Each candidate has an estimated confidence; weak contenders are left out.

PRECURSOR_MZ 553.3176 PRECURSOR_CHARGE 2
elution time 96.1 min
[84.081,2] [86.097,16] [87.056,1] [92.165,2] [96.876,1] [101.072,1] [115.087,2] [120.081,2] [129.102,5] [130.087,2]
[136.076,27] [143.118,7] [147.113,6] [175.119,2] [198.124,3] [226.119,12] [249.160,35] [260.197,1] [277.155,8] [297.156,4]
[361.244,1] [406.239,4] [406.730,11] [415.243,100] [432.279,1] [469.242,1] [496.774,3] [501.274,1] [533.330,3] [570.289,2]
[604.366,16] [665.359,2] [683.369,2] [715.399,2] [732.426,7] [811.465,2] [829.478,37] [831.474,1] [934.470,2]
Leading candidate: LYPQATATLK
P(correct): 0.99
Alternatives: n/a
PTMs: none
Formula: C51H84N12O15
Mass error: +2.5 ppm
Precursor neutral mass: 1104.621 Da
Order taken from the database: none
Ions assigned: 415.243: y8(2+); 829.478: y8; 249.160: a2; 136.076: imm. Y; 86.097: imm. L/I; 604.366: y6; 226.119: int PQ; 406.730: y8-NH3(2+); 277.155: b2; 732.426: y7; 147.113: y1; 129.102: y1-H2O; 406.239: y8-H2O(2+); 297.156: int PQA; 533.330: y5; 496.774: y9(2+); 198.124: int PQ-CO; 84.081: imm. K-NH3; 715.399: y7-NH3; 130.087: y1-NH3; 811.465: y8-H2O; 570.289: int PQATAT; 469.242: int PQATA; 101.072: imm. Q; 361.244: y3; 260.197: y2; 432.279: y4

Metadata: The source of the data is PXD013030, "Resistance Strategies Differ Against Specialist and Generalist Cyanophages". Experimental condition: organism: Synechococcus; treatment: cyanophage infection. Digestion protease: trypsin. The instrument was Q Exactive, and the fragmentation method was HCD.